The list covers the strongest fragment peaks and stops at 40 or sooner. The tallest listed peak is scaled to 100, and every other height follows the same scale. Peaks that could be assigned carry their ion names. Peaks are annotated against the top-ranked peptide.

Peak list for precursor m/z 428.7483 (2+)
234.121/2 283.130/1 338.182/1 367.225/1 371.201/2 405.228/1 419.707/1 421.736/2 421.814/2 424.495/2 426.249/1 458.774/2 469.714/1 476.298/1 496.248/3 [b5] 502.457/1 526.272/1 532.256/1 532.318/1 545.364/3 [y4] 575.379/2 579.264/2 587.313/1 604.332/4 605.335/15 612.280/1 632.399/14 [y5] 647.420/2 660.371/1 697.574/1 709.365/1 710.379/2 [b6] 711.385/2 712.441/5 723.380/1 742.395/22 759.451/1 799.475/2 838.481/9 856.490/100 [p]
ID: SHSLAK[+86.0368]K
Probability correct: 35%
Not ruled out: SHSLAKK[+86.0368] (prob. 5%)
The doubt is over which residue is modified.

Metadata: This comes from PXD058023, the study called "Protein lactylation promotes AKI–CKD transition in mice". Material from Mus musculus was analysed. Sample conditions: material: kidney. Proteins were proteolysed with trypsin. Which instrument? timsTOF Pro. These are deconvoluted peaks, so an ion of higher charge, the precursor included, can appear at its 1+ m/z.